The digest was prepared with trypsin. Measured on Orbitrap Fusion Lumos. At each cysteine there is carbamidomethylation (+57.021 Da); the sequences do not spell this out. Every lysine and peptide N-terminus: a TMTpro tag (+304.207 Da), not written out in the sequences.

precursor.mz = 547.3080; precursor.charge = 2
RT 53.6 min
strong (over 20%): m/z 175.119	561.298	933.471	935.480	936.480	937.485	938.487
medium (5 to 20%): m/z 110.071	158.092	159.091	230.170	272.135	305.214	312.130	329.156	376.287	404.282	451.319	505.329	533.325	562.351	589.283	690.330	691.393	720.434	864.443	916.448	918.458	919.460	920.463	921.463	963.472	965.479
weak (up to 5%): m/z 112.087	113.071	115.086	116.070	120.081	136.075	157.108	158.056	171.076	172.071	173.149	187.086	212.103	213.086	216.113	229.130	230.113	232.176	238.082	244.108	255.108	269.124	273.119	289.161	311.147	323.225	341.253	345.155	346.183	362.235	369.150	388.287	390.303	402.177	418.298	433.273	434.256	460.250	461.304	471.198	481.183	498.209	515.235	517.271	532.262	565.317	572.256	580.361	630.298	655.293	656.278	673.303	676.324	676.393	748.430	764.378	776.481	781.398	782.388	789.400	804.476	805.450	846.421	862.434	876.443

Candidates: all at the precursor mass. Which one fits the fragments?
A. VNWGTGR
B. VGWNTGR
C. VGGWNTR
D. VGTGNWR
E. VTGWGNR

E (VTGWGNR). b and y ions matched: 3 for A, 4 for B, 4 for C, 6 for D and 11 for E.

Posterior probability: 99%
Assigned peaks: R-NH3 immonium 112.087; y1-H2O 157.108; y1-NH3 158.092; W immonium 159.091; y1 175.119; y2-NH3 272.135; y2 289.161; intact tag 305.214; y3-NH3 329.156; int. TGW 345.155; y3 346.183; a1 376.287; int. TGWG 402.177; b1 404.282; b2 505.329; y4-NH3 515.235; y4 532.262; b3 562.351; y5-NH3 572.256; y5 589.283; y6-NH3 673.303; y6 690.330; a4 720.434; b4 748.430; b5 805.450